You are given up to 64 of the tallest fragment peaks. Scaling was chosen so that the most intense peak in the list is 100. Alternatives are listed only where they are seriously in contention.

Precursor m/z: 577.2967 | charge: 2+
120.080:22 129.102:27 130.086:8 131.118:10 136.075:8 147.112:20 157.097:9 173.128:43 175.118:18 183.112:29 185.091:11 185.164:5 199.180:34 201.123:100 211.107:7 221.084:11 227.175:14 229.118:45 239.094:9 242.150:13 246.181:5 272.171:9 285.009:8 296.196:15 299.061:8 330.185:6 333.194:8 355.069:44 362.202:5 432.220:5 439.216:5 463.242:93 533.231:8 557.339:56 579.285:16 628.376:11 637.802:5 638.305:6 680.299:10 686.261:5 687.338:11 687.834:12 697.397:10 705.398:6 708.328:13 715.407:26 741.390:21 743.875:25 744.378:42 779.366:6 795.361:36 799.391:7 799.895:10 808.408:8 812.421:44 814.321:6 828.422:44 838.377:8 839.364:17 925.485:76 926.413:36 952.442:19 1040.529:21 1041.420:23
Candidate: EVPSYNAFVK
Est. probability: 99%
Modifications: none; Molecular formula: C54H80N12O16; Calculated monoisotopic mass: 1152.5815 Da; Precursor mass error: -2.3 ppm; Bond coverage: 5 of 9; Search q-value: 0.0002; Neutral mass: 1152.579 Da
Marked peaks: imm(F) = 120.080, y1-H2O = 129.102, y1-NH3 = 130.086, imm(Y) = 136.075, y1 = 147.112, a2 = 201.123, b2-H2O = 211.107, b2 = 229.118, y2 = 246.181, y8++ = 463.242, int PSYNA = 533.231, int PSYNAF = 680.299, y6 = 741.390, y7 = 828.422
Likely co-fragmented peptide: LDMSEFQER, charge 2, m/z 577.76; its peaks: y1 = 175.118, y3 = 432.220, y4 = 579.285, y5 = 708.328, y6 = 795.361, y8 = 1041.420

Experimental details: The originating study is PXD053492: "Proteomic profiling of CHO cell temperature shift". The sample was taken from Cricetulus griseus. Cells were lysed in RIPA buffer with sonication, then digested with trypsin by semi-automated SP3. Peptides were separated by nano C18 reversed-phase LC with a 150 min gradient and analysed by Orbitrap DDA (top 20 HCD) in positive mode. Sample conditions: strain: CHO-K1 (monoclonal antibody producing); material: cells; medium: SFM-II; treatment: temperature shift to 31 °C. Enzyme: trypsin. The instrument was Orbitrap Eclipse, and the fragmentation method was HCD.